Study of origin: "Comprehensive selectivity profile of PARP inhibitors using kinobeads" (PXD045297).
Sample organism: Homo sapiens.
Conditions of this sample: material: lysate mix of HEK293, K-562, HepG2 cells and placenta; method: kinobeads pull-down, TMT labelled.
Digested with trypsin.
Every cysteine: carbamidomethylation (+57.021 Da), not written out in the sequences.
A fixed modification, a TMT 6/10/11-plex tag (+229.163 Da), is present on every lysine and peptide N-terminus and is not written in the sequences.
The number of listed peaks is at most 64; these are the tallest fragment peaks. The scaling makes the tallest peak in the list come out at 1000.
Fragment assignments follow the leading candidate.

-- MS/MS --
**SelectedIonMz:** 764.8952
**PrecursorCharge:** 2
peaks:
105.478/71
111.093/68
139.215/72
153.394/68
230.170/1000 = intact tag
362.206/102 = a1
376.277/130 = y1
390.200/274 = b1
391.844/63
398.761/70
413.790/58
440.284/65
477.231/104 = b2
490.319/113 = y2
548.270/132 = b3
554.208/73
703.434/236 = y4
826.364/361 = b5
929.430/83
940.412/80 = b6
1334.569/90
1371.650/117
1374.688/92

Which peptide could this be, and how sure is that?
#1 CSAYDNVNK - high, 99%

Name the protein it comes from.
Mitogen-activated protein kinase 1 (MAPK1, P28482), residues 40 to 48.